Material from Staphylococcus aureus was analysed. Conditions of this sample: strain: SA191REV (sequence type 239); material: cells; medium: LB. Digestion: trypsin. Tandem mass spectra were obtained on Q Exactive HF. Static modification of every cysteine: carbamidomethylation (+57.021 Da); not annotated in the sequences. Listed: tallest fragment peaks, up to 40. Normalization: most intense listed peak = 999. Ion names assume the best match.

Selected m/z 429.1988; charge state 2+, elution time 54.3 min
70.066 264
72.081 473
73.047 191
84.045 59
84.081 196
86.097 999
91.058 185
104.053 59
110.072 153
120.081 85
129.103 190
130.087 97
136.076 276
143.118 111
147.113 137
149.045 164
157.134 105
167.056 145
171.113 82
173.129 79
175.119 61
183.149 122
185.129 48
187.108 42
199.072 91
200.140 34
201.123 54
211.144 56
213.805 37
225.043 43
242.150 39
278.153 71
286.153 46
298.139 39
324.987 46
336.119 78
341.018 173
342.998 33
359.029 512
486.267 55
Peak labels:
* 84.081 = imm. K-17
* 86.097 = imm. L/I
* 104.053 = imm. M
* 129.103 = y1-18
* 130.087 = y1-17
* 136.076 = imm. Y
* 143.118 = a2
* 147.113 = y1
* 171.113 = b2
* 278.153 = y2
* 336.119 = int. GDY
Peptide call: LGDYMMK
Confidence in the match: 80%
Other contenders: none of these (20%)
Observed mass: 856.383 Da